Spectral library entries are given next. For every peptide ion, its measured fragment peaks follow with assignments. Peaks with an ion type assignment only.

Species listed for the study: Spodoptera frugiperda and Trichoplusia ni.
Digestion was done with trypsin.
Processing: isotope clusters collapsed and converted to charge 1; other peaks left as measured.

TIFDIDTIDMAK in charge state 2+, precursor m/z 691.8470
> 120.081   6 imm. F
> 187.144   100 a2
> 215.139   28 b2
> 263.102   9 internal FD
> 330.166   3 internal IDT
> 349.192   5 y3
> 464.218   13 y4
> 577.298   3 y5
> 678.343   11 y6
> 793.376   22 y7
> 906.464   20 y8
> 1021.489   33 y9
> 1168.558   70 y10
Conf.: secure

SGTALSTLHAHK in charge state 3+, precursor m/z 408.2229
> 129.102   80 y1-H2O
> 130.086   52 y1-NH3
> 145.061   17 b2
> 147.113   69 y1
> 228.100   15 b3-H2O
> 284.170   17 y2
> 355.207   22 y3
> 397.220   22 y7++
> 444.754   23 y8-H2O++
> 492.267   25 y4
> 706.394   23 y6
> 793.428   100 y7
Conf.: secure